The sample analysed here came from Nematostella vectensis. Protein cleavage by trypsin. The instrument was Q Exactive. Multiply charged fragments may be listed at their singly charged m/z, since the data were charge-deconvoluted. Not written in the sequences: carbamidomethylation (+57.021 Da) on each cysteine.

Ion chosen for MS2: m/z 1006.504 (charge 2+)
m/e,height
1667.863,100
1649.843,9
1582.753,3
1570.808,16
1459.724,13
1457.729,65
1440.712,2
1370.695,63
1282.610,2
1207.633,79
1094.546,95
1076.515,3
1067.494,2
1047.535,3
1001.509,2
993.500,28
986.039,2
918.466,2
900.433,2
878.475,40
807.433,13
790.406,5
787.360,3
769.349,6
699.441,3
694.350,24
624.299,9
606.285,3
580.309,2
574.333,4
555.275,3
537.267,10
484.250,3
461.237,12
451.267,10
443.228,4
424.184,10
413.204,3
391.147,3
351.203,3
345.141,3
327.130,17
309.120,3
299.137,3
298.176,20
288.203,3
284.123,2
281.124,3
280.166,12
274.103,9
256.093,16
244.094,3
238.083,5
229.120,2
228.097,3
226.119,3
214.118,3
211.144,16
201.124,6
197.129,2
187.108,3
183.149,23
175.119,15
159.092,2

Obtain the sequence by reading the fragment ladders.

The precursor m/z of 1006.504 at charge 2+ translates to a neutral mass of 2010.993 Da.

y ions read from the C-terminal end; the starting point is water plus a proton (19.018):
y1 175.119: +156.101 = R
y2 288.203: +113.084 = L/I
y3 451.267: +163.064 = Y
y4 580.309: +129.042 = E
y5 694.350: +114.041 = N
y6 807.433: +113.083 = L/I
y7 878.475: +71.042 = A
y8 993.500: +115.025 = D
y9 1094.546: +101.046 = T
y10 1207.633: +113.087 = L/I
y11 1370.695: +163.062 = Y
y12 1457.729: +87.034 = S
y13 1570.808: +113.079 = L/I
y14 1667.863: +97.055 = P
MH+ exceeds the last y ion by 344.14, corresponding to a gap (residues unknown)

Reading the b ions from the N-terminus, with a proton (1.007) as the start:
b ion 274.103: +273.096 = a mass that would fit C(+57.02) + L/I, or S + W
b ion 345.141: +71.038 = A
b ion 555.275: +210.134 = a mass that would fit L/I + P

Reading, N- to C-terminus: <273.096>APLSYLTDALNEYLR (unresolved stretches are given as masses). Each L may be isoleucine.

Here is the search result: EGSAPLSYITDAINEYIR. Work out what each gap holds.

The gap of 273.096 is EGS, calculated 273.096.
Total: 2010.990 Da calculated, 2010.993 Da from the precursor.

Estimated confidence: near certain
Peaks accounted for: y14 = 1667.863, y9 = 1094.546, y10 = 1207.633, y12 = 1457.729, y11 = 1370.695, y7 = 878.475, y8 = 993.500, y5 = 694.350, int PL-CO = 183.149, int PLS = 298.176, b4-H2O = 327.130, y13 = 1570.808, b3-H2O = 256.093, int PL = 211.144, y1 = 175.119, y6 = 807.433, int PLSY = 461.237, int PLS-H2O = 280.166, b5-H2O = 424.184, y3 = 451.267, b6-H2O = 537.267, y14-H2O = 1649.843, b7-H2O = 624.299, b3 = 274.103, int LS = 201.124, y6-NH3 = 790.406, b4 = 345.141, b8-H2O = 787.360, y2 = 288.203, b6 = 555.275, int NE = 244.094, y4 = 580.309, y12-NH3 = 1440.712